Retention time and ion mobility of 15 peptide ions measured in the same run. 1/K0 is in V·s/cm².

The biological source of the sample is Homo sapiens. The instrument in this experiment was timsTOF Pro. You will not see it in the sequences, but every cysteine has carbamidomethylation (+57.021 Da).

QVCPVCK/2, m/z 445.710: 14.8 min, 1/K0 0.790
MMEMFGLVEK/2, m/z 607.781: 71.9 min, 1/K0 0.925
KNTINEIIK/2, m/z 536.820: 29.8 min, 1/K0 0.882
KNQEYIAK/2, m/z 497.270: 0.2 min, 1/K0 0.846
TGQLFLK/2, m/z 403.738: 38.4 min, 1/K0 0.770
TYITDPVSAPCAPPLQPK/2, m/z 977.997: 63.2 min, 1/K0 1.141
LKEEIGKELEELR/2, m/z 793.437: 47.7 min, 1/K0 1.103
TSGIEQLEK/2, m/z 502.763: 30.9 min, 1/K0 0.825
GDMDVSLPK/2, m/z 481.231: 43.4 min, 1/K0 0.835
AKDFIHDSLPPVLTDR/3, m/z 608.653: 61.1 min, 1/K0 0.839
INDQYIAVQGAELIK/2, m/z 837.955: 67.1 min, 1/K0 1.087
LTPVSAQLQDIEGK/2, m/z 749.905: 56.6 min, 1/K0 1.023
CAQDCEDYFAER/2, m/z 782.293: 38.8 min, 1/K0 1.018
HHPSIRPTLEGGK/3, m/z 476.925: 17.6 min, 1/K0 0.832
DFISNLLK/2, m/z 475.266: 80.9 min, 1/K0 0.840